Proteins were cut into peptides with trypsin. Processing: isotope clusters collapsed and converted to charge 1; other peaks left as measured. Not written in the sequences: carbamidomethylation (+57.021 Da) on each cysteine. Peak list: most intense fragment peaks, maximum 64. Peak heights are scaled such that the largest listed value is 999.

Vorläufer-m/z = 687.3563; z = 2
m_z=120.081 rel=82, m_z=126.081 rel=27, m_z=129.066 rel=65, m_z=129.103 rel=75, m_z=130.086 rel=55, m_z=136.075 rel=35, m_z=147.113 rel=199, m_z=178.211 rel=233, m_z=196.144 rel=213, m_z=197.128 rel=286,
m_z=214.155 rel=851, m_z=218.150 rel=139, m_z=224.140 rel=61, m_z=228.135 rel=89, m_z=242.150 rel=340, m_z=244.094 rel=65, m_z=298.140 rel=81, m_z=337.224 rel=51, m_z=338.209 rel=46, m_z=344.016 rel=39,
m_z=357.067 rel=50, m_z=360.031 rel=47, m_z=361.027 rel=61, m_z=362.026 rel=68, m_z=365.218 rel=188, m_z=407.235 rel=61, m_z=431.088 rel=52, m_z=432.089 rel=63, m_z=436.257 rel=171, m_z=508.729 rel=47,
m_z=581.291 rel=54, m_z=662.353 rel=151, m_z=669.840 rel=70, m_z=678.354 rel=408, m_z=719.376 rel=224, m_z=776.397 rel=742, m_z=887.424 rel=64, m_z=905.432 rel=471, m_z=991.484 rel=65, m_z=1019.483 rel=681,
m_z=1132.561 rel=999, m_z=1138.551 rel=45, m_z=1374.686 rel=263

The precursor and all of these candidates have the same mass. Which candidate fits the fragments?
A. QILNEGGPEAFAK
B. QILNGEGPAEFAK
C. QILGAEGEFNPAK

Option A, QILNEGGPEAFAK. Matched fragment ions of the b and y series: 11 for A, 9 for B and 5 for C.

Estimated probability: 99%
Interpreted peaks: y1 at 147.113; y2 at 218.150; y3 at 365.218; y4 at 436.257; y6 at 662.353; y7 at 719.376; y8 at 776.397; y9 at 905.432; y10 at 1019.483; y11 at 1132.561; b2 at 242.150; y1-18 at 129.103; y1-17 at 130.086; y9-18 at 887.424; b2-18 at 224.140; b3-18 at 337.224; b3-17 at 338.209; b5-17 at 581.291; b10-18 at 991.484; b11-18 at 1138.551; a2 at 214.155; prec-18^2 at 678.354; int LN at 228.135; int NE at 244.094; int PEA at 298.140; imm. F at 120.081